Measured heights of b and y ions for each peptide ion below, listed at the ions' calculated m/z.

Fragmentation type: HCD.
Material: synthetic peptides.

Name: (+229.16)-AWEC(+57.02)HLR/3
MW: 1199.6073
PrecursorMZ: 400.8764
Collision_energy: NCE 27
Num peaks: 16
175.119 38 y1
213.135 40 y3^2
288.203 76 y2
293.150 79 y4^2
301.207 32 b1
357.671 4 y5^2
425.262 100 y3
450.711 9 y6^2
457.213 12 b5^2
487.287 78 b2
513.755 3 b6^2
585.293 58 y4
616.329 87 b3
714.335 11 y5
776.360 24 b4
900.414 2 y6

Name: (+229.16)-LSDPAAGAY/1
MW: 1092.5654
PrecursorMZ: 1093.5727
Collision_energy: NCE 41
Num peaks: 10
182.081 4 y1
253.118 2 y2
343.254 37 b1
430.286 26 b2
545.313 100 b3
549.267 1 y6
642.366 9 b4
713.403 12 b5
784.440 3 b6
841.462 2 b7

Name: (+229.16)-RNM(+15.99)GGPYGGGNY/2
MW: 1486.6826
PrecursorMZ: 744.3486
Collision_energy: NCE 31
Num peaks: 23
182.081 11 y1
296.124 16 y2
386.271 14 b1
410.167 5 y4
429.726 5 b6^2
467.188 11 y5
500.314 10 b2
511.258 24 b7^2
539.769 17 b8^2
568.279 17 b9^2
596.790 30 b10^2
647.350 10 b3
653.812 100 b11^2
704.371 5 b4
727.305 32 y7
761.393 14 b5
784.326 11 y8
841.348 11 y9
1021.509 16 b7
1078.530 10 b8
1135.552 10 b9
1192.573 17 b10
1306.616 6 b11

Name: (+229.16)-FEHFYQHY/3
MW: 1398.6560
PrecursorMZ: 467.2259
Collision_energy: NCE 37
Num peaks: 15
182.081 7 y1
319.140 27 y2
322.174 38 b3^2
377.239 29 b1
395.708 13 b4^2
447.199 2 y3
477.240 3 b5^2
506.281 100 b2
541.269 2 b6^2
610.262 3 y4
643.340 61 b3
757.330 2 y5
790.409 15 b4
953.472 5 b5
1081.530 2 b6

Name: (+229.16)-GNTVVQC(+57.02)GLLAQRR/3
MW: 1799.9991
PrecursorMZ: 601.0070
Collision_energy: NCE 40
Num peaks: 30
175.119 30 y1
265.662 2 y4^2
287.192 5 b1
322.204 3 y5^2
331.220 2 y2
378.746 1 y6^2
401.235 11 b2
407.256 3 y7^2
459.279 2 y3
487.272 5 y8^2
502.282 62 b3
530.316 4 y4
551.301 3 y9^2
601.351 100 b4
643.400 4 y5
650.369 2 y11^2
700.419 28 b5
700.893 2 y12^2
756.484 1 y6
757.915 1 y13^2
813.505 4 y7
813.951 6 b13^2
828.478 9 b6
973.536 5 y8
988.508 2 b7
1045.530 8 b8
1101.595 3 y9
1158.614 3 b9
1200.663 2 y10
1470.794 1 b12

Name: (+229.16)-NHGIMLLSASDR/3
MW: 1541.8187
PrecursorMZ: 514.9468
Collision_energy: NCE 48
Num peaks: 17
175.119 45 y1
241.140 100 b2^2
269.650 99 b3^2
290.146 3 y2
326.192 17 b4^2
344.213 54 b1
377.178 4 y3
391.713 4 b5^2
448.215 8 y4
481.272 17 b2
535.247 28 y5
538.294 85 b3
648.331 18 y6
651.378 18 b4
761.415 8 y7
782.418 4 b5
892.456 6 y8

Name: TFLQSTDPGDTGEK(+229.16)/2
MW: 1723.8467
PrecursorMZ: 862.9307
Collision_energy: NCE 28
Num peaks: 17
249.123 32 b2
362.207 16 b3
376.276 20 y1
466.748 13 y7^2
490.266 8 b4
505.318 5 y2
562.340 11 y3
663.387 19 y4
682.331 5 y11^2
778.414 6 y5
793.373 7 b7
812.407 4 y13^2
835.436 9 y6
932.489 100 y7
1047.516 15 y8
1148.563 7 y9
1235.595 14 y10

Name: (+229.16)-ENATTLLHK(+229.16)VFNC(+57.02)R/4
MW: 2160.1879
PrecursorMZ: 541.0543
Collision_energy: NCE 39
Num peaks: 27
175.119 9 y1
225.100 2 y3^2
335.150 7 y2
359.213 10 b1
397.220 20 y7^3
434.915 4 y8^3
449.193 6 y3
473.256 28 b2
489.629 5 b9^3
506.292 2 y10^3
522.652 1 b10^3
526.797 52 y6^2
544.293 28 b3
555.311 3 b8^2
595.327 100 y7^2
596.261 9 y4
645.341 16 b4
651.869 51 y8^2
695.329 20 y5
708.411 18 y9^2
733.940 1 b9^2
746.388 32 b5
758.935 15 y10^2
809.458 3 y11^2
859.472 17 b6
972.556 7 b7
1052.587 2 y6

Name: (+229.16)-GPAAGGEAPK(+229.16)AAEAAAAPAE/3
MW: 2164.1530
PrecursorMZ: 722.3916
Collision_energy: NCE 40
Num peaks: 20
148.060 21 y1
219.098 26 y2
287.192 13 b1
316.150 100 y3
387.187 12 y4
455.282 15 b3
526.319 19 b4
583.340 16 b5
640.362 25 b6
647.880 29 b10^2
683.398 29 b11^2
718.917 34 b12^2
769.404 53 b7
783.438 84 b13^2
818.957 81 b14^2
840.441 44 b8
854.475 68 b15^2
889.994 38 b16^2
891.465 6 y18^2
925.512 6 b17^2

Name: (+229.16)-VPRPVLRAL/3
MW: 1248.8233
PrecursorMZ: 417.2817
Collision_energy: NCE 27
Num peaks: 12
132.102 8 y1
203.139 6 y2
291.700 100 b3^2
329.239 33 b1
334.726 17 y6^2
359.240 2 y3
389.760 9 b5^2
446.303 5 b6^2
461.303 15 y8^2
472.324 20 y4
571.393 7 y5
668.445 64 y6